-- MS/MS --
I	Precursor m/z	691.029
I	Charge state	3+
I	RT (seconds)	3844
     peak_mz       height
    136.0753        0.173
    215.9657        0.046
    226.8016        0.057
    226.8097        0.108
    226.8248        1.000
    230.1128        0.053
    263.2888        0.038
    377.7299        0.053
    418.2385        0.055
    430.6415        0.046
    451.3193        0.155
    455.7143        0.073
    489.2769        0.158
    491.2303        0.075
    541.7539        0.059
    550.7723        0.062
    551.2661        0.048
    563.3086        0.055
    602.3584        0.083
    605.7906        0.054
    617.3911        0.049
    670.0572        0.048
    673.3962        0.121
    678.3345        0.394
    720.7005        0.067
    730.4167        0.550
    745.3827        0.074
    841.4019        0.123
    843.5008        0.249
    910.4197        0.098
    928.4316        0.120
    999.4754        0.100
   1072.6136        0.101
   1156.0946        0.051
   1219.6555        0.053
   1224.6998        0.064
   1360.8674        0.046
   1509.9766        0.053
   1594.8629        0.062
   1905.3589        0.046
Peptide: (tmtpro)-NGSDYSATQIGALAGVSR
ID confidence: firm
Monoisotopic mass: 2070.0666 Da | Matched intensity: 49% | Bonds covered: 11 of 17 | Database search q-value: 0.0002 | Measured neutral mass: 2070.065 Da | Residues whose order the peaks leave open: N1-S3, T8-Q9, G15-R18
Peaks accounted for: 418.2385: y4; 489.2769: y5 +A; 602.3584: y6 +L; 673.3962: y7 +A; 730.4167: y8 +G; 843.5008: y9 +I; 1072.6136: y11 +TQ; 563.3086: b3 +(tmtpro)-NGS; 678.3345: b4 +D; 841.4019: b5 +Y; 928.4316: b6 +S; 999.4754: b7 +A; 910.4197: b6-H2O; 230.1128: int TQ; 136.0753: imm. Y

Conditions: The proteins were cleaved with trypsin. The spectra were recorded on Orbitrap Fusion Lumos.